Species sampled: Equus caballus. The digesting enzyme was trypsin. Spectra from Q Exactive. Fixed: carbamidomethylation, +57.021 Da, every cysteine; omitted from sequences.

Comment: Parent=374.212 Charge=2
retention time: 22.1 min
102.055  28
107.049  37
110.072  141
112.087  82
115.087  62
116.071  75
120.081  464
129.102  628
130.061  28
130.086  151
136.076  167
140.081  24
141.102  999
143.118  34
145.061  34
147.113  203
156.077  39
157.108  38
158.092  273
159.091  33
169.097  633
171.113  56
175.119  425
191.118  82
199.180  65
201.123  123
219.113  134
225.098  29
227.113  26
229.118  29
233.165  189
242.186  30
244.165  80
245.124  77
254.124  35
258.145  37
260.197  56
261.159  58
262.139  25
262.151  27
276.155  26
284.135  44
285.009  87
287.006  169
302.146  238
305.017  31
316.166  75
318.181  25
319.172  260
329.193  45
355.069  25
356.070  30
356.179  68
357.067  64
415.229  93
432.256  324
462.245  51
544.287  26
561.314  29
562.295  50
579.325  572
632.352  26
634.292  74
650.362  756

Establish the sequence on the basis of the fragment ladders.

The precursor, m/z 374.212 with charge state 2+, has neutral mass 746.409 Da.

y-ion series, C-terminus onward, starting at 19.018 (water plus a proton):
y1 175.119: +156.101 = R
y2 262.151: +87.032 = S
y3 319.172: +57.021 = G
y4 432.256: +113.084 = L/I
y5 579.325: +147.069 = F
y6 650.362: +71.037 = A
Remainder from the last y ion to MH+: 97.05 = P

Stepping through the b ions from the N-terminus, beginning from a proton (1.007):
b2 169.097: +168.090 = possibly A + P
b3 316.166: +147.069 = F

Record: peptide PAFIGSR, matched; mass 746.408 Da, calculated. These steps cannot tell L from I.

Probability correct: 99%
Identified fragments: a2+ at 141.102, y6+ at 650.362, b2+ at 169.097, y5+ at 579.325, imm(F) at 120.081, y1+ at 175.119, y4+ at 432.256, y1-NH3+ at 158.092, y3+ at 319.172, y3-NH3+ at 302.146, internal FI-CO at 233.165, internal AF at 219.113, y4-NH3+ at 415.229, internal AF-CO at 191.118, imm(R-NH3) at 112.087, y2-NH3+ at 245.124, b3+ at 316.166, internal FI at 261.159, internal IG at 171.113, y5-NH3+ at 562.295, y1-H2O+ at 157.108, internal IGS at 258.145, internal IG-CO at 143.118, internal GS at 145.061, y5-H2O+ at 561.314, y2+ at 262.151, y6-H2O+ at 632.352, internal FIG at 318.181